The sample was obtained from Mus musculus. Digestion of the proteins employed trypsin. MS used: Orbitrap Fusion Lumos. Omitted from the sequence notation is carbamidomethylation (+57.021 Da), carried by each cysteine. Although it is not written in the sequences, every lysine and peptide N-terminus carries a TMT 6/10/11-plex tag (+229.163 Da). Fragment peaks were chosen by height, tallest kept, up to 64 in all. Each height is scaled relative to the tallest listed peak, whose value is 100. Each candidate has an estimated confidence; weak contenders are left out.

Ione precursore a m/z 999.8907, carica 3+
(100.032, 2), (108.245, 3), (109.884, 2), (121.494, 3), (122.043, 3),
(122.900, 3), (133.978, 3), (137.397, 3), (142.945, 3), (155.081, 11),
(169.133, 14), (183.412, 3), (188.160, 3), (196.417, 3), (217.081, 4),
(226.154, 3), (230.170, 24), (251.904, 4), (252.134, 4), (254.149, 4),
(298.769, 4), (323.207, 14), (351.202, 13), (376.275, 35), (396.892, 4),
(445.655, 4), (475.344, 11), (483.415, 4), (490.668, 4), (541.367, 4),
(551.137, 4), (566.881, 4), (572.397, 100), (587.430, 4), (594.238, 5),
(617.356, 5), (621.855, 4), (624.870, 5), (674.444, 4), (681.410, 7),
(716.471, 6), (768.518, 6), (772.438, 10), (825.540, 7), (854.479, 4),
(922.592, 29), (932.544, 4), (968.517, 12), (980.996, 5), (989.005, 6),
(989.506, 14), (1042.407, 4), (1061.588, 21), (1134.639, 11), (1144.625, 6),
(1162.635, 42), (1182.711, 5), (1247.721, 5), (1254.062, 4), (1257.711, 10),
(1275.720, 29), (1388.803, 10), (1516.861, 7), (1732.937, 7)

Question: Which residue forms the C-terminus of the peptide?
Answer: That is lysine (K).

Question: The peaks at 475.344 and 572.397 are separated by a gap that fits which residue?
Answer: gap=97.053; residue=proline (P); residue mass=97.053

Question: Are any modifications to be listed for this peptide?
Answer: Negative.

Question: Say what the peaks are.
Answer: 376.275 (y1), 475.344 (y2), 572.397 (y3), 768.518 (y5), 825.540 (y6), 922.592 (y7), 587.430 (b1), 716.471 (b2), 932.544 (b4), 1061.588 (b5), 1162.635 (b6), 1275.720 (b7), 1388.803 (b8), 1516.861 (b9), 1732.937 (b11), 989.005 (b13^2), 1247.721 (y10-H2O), 1144.625 (b6-H2O), 1257.711 (b7-H2O), 1134.639 (a6), 155.081 (int(PG)), 217.081 (int(ES)), 252.134 (int(PGP)), 254.149 (int(VPG)), 351.202 (int(VPGP)), 230.170 (tag ion), 989.506 (b13^2 M+1)

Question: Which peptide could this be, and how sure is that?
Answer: KESEETIIQTDEDVPGPVPVK (99%)

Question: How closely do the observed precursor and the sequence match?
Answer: The theoretical value, m/z 999.8915, yields a relative error of -0.8 ppm.